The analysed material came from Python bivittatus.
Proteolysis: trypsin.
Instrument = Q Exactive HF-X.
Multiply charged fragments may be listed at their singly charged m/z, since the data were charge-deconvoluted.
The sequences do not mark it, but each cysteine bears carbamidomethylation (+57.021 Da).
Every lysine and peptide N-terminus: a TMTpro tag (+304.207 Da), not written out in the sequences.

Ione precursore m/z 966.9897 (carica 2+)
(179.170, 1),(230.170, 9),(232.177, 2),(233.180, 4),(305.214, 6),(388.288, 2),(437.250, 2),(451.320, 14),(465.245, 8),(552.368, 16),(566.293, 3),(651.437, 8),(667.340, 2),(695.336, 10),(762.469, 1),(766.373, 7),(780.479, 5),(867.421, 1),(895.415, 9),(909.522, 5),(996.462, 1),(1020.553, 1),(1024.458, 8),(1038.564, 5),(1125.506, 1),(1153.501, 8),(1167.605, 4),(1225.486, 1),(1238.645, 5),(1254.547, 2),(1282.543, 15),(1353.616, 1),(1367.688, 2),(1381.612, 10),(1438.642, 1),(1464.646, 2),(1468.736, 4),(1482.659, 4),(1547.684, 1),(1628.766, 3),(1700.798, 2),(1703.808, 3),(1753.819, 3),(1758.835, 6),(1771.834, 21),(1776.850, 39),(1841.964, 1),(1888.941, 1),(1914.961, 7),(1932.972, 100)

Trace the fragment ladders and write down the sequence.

Taking the precursor at m/z 966.9897 with its charge of 2+, we get a neutral mass of 1931.965 Da.

Take water plus a proton (19.018) as the start and read the y series from the C-terminus:
y1 451.320: +432.302 = K(+304.21)
y2 552.368: +101.048 = T
y3 651.437: +99.069 = V
y4 780.479: +129.042 = E
y5 909.522: +129.043 = E
y6 1038.564: +129.042 = E
y7 1167.605: +129.041 = E
y8 1238.645: +71.040 = A
y9 1367.688: +129.043 = E
y10 1468.736: +101.048 = T
Spacing between the final y ion and MH+: 464.24 = C(+57.02) with the terminal +304.21

Reading the b ions from the N-terminus, with a proton (1.007) as the start:
b1 465.245: +464.238 = C(+57.02) with the terminal +304.21
b2 566.293: +101.048 = T
b3 695.336: +129.043 = E
b4 766.373: +71.037 = A
b5 895.415: +129.042 = E
b6 1024.458: +129.043 = E
b7 1153.501: +129.043 = E
b8 1282.543: +129.042 = E
b9 1381.612: +99.069 = V
b10 1482.659: +101.047 = T
Step from the last b ion to MH+ less water: 432.30 = K(+304.21)

CTEAEEEEVTK is the matched peptide, and its calculated mass is 1931.964 Da.

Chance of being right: 0.99
Fragment matches: 451.320 y1, 552.368 y2, 651.437 y3, 780.479 y4, 909.522 y5, 1038.564 y6, 1167.605 y7, 1238.645 y8, 1367.688 y9, 1468.736 y10, 465.245 b1, 566.293 b2, 695.336 b3, 766.373 b4, 895.415 b5, 1024.458 b6, 1153.501 b7, 1282.543 b8, 1381.612 b9, 1482.659 b10, 762.469 y4-H2O, 1020.553 y6-H2O, 1464.646 b10-H2O, 437.250 a1, 667.340 a3, 867.421 a5, 996.462 a6, 1125.506 a7, 1254.547 a8, 1353.616 a9, 1932.972 parent, 305.214 cleaved tag